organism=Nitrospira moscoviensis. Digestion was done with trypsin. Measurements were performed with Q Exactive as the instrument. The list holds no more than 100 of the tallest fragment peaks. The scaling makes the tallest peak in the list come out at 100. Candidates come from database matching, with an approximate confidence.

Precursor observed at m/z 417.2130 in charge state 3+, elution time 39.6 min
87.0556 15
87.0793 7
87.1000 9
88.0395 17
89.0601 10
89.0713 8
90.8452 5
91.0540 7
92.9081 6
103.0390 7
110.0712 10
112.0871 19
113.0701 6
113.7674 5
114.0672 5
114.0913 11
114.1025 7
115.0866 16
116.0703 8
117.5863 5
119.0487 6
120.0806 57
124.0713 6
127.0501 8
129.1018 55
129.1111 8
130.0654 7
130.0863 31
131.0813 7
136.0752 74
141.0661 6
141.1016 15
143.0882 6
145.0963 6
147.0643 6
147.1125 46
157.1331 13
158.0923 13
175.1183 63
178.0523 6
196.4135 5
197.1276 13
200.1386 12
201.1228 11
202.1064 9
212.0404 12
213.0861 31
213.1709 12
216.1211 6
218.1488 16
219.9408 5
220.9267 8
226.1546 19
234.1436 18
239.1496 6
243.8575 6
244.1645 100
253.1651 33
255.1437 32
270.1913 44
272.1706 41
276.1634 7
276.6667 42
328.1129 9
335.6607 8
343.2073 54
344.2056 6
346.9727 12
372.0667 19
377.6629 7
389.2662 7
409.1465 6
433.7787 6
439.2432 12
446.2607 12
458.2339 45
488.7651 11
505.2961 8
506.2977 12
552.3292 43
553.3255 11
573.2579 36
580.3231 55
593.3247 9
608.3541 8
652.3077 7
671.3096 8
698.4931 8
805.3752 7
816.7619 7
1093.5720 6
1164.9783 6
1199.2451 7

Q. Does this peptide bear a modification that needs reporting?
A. No.

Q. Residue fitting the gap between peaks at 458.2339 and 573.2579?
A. The gap comes to 115.0240. The residue that fits is aspartate (D), residue mass 115.0269.

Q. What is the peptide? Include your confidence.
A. IRFYPDDAPR [0.99]

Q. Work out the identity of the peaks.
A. 88.0395 (imm. D) | 112.0871 (imm. R-NH3) | 120.0806 (imm. F) | 136.0752 (imm. Y) | 158.0923 (y1-NH3) | 175.1183 (y1) | 253.1651 (b2-NH3) | 255.1437 (y2-NH3) | 270.1913 (b2) | 272.1706 (y2) | 328.1129 (int(PDD)) | 335.6607 (y6++) | 343.2073 (y3) | 389.2662 (a3) | 458.2339 (y4) | 552.3292 (a4) | 573.2579 (y5) | 580.3231 (b4) | 652.3077 (y6-H2O)

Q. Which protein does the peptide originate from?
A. Peptidyl-prolyl cis-trans isomerase (ppiC, A0A0K2GG93), residues 38 to 47.

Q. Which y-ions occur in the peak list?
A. y1, y2, y3, y4, y5 and y6.

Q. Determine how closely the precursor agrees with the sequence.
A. The error is -6.4 ppm, given a calculated m/z of 417.2157.

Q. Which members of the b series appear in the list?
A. b2 and b4.